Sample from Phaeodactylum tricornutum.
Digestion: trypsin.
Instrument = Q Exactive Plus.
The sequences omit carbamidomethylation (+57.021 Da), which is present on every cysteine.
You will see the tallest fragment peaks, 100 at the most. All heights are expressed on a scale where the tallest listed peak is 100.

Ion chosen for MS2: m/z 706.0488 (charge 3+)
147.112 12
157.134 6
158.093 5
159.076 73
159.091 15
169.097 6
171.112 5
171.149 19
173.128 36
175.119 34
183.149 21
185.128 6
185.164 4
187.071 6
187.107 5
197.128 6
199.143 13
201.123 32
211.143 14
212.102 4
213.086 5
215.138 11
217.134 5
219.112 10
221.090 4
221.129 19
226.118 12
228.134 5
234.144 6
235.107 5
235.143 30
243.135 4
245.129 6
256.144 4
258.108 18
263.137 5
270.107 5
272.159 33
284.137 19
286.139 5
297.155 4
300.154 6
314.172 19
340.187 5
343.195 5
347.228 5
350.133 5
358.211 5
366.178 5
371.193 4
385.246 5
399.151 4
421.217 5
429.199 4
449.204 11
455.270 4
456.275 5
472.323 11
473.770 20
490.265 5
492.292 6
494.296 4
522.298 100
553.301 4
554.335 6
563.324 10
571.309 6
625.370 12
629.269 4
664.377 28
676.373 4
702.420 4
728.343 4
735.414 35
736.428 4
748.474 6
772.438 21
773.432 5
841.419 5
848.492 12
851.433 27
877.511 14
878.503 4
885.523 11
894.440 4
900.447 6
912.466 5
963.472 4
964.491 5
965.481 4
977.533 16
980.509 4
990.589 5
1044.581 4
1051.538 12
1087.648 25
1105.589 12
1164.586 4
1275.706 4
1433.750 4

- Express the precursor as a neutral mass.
  That works out to 2115.125 Da: (m/z − 1.00728) × 3.

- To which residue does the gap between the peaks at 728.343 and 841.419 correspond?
  Gap of 113.076 observed, consistent with residue mass 113.084 for leucine or isoleucine (L/I).

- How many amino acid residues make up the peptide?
  The peptide is 20 residues long.

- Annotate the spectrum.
  175.119 = y1 | 492.292 = y4 | 563.324 = y5 | 664.377 = y6 | 735.414 = y7 | 848.492 = y8 | 977.533 = y9 | 1105.589 = y10 | 553.301 = y10^2 | 1275.706 = y12 | 199.143 = b2 | 314.172 = b3 | 728.343 = b7 | 841.419 = b8 | 912.466 = b9 | 158.093 = y1-NH3 | 894.440 = b9-H2O | 171.149 = a2 | 272.159 = internal TAV | 286.139 = internal DVA | 343.195 = internal ATAV | 371.193 = internal QEL | 429.199 = internal ADEI

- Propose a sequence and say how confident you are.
  VVDVADEIAVQELATAVFAR 0.99